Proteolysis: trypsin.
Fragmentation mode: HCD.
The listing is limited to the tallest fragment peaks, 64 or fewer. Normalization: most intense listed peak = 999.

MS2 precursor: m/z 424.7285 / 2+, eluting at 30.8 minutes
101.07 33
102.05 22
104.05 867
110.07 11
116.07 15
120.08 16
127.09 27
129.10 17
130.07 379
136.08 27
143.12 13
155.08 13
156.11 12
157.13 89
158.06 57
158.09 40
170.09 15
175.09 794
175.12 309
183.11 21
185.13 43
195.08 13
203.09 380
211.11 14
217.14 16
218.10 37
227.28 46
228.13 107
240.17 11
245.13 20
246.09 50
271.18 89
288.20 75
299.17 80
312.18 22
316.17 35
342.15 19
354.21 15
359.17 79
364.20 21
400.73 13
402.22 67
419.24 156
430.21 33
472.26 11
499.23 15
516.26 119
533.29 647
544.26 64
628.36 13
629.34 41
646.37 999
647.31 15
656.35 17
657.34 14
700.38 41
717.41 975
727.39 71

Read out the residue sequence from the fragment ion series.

Precursor at m/z 424.7285 and 2+, hence neutral mass 847.442 Da.

y fragments, read from the C-terminus, starting with one water and one proton (19.018):
y1 175.12: +156.10 = R
y2 288.20: +113.08 = L/I
y3 419.24: +131.04 = M
y4 533.29: +114.05 = N
y5 646.37: +113.08 = L/I
y6 717.41: +71.04 = A
From the end of the y ladder to the whole peptide (MH+): 131.04 = M

Reading from the N-terminal end, the b series starts at a proton (1.007):
b2 203.09: +202.08 = perhaps A + M, or C + V, or T + T (order unknown)
b3 316.17: +113.08 = L/I
b4 430.21: +114.04 = N
What is left from the last b ion to MH+ less water: 400.23 = a gap (residues unknown)

It matches MALNMLR, which is 847.441 Da by calculation. These steps cannot tell L from I.

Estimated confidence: confident, 99%
Fragment annotation: 646.37 = y(5), 717.41 = y(6), 104.05 = imm M, 175.09 = a(2), 533.29 = y(4), 203.09 = b(2), 175.12 = y(1), 419.24 = y(3), 516.26 = y(4)-NH3, 228.13 = LN internal, 157.13 = AL-CO internal, 271.18 = y(2)-NH3, 299.17 = ALN internal, 359.17 = LNM internal, 288.20 = y(2), 402.22 = y(3)-NH3, 246.09 = NM internal, 185.13 = AL internal, 629.34 = y(5)-NH3, 700.38 = y(6)-NH3, 158.09 = y(1)-NH3, 218.10 = NM-CO internal, 316.17 = b(3), 430.21 = b(4), 245.13 = ML internal, 217.14 = ML-CO internal, 472.26 = LNML internal